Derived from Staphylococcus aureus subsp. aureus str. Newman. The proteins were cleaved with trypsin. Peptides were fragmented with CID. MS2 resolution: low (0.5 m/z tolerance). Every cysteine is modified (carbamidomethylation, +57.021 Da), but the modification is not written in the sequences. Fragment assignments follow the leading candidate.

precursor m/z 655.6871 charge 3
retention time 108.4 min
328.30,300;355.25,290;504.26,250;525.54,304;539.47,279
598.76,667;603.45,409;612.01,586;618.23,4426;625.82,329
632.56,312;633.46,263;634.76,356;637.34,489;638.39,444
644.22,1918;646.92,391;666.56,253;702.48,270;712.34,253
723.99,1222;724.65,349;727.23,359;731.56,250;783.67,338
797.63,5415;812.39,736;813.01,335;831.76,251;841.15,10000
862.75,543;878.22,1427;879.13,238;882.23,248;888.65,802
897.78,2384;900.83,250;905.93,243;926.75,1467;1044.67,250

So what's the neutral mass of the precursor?
M = (m/z − 1.00728) × 3 = 1964.039 Da.

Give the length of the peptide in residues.
The peptide is 18 residues long.

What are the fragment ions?
504.26 is y4, 603.45 is y5 +V, 702.48 is y6 +V, 888.65 is y8 +GE, 1044.67 is y10 +GV, 712.34 is y13++ +IHE, 812.39 is y15++ +SL, 878.22 is y16++ +M, 926.75 is y17++ +P, 618.23 is y17+++, 539.47 is b10++, 632.56 is b12++ +GE, 731.56 is b14++ +VV, 905.93 is b17++ +FDS, 637.34 is b6-H2O

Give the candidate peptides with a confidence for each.
LPMSLIHEGVGEVVFDSK[Label:13C(6)15N(2)]
Probability correct: 90%

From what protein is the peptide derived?
Ribulose-5-phosphate reductase (tarJ, A0A0H3K5U9), residues 58 to 75.

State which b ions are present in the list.
b10, b12, b14 and b17.

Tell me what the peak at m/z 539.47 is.
m/z 539.47 is assigned as b10++, that is, the first 10 residues (LPMSLIHEGV), charge 2+.